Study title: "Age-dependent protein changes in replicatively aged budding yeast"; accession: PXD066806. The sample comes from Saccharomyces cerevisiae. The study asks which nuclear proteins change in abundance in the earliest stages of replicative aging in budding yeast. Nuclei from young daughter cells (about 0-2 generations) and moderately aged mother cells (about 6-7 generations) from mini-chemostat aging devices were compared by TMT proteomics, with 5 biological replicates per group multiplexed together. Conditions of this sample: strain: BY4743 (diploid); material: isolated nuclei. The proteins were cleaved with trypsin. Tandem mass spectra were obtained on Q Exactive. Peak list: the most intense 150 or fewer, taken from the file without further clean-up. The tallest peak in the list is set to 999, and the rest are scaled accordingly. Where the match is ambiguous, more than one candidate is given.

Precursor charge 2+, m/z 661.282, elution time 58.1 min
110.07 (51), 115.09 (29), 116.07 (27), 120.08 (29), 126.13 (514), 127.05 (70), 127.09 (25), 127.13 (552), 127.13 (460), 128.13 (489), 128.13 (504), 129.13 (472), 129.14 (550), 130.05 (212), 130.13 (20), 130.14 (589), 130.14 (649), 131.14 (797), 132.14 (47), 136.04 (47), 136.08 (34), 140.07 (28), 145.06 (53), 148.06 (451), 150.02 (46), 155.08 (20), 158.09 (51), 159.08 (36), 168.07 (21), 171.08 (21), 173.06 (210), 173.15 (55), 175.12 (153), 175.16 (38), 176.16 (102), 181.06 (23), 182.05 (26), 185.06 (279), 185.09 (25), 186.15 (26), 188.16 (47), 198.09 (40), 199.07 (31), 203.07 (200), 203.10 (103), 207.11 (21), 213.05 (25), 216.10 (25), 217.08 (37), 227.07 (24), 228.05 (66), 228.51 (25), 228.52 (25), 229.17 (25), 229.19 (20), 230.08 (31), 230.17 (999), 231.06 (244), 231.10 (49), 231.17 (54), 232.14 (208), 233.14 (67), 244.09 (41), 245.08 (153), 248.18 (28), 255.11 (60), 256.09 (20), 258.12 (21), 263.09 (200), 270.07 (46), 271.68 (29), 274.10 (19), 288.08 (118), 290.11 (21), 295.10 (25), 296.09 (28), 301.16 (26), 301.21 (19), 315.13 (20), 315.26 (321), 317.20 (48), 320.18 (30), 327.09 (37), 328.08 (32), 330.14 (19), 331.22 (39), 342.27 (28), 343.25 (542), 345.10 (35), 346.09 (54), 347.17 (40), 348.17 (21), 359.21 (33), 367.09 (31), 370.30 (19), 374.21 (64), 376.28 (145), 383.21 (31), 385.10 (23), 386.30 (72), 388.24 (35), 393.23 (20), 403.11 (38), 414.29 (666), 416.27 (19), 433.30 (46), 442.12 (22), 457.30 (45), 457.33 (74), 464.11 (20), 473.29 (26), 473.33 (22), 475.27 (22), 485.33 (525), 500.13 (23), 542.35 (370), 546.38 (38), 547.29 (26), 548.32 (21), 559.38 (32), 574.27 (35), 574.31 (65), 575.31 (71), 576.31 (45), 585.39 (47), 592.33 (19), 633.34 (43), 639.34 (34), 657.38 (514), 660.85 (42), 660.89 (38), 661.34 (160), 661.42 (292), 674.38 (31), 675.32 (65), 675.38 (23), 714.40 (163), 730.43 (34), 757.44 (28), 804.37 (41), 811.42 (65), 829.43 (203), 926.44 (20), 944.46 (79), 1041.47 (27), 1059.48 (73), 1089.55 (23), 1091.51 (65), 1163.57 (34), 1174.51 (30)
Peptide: [+229.1629]-IAAGDGDDDDE (99%)
Modified residues: a TMT 6/10/11-plex tag on the N-terminus
Calculated monoisotopic mass: 1320.5520 Da
Bonds covered: 10 of 10
Protein's organism: Saccharomyces cerevisiae
Observed mass: 1320.549 Da
Order taken from the database: none
Peak assignments: 126.13: reporter, 127.13: reporter, 127.13: reporter, 128.13: reporter, 128.13: reporter, 129.13: reporter, 129.14: reporter, 130.05: y1-H2O, 130.13: reporter, 130.14: reporter, 130.14: reporter, 131.14: reporter, 132.14: reporter iso1, 145.06: int(GD-CO), 148.06: y1, 173.06: int(GD), 203.07: int(DD-CO), 230.08: int(GDG), 230.17: tag ion, 231.06: int(DD), 231.17: tag ion iso1, 244.09: int(AGD), 245.08: y2-H2O, 263.09: y2, 288.08: int(DGD), 315.13: int(AAGD), 315.26: a1, 343.25: b1, 345.10: int(GDGD), 346.09: int(DDD), 386.30: a2, 403.11: int(DGDD), 414.29: b2, 457.33: a3, 485.33: b3, 542.35: b4, 657.38: b5, 714.40: b6, 811.42: b7-H2O, 829.43: b7, 926.44: b8-H2O, 944.46: b8, 1041.47: b9-H2O, 1059.48: b9, 1174.51: b10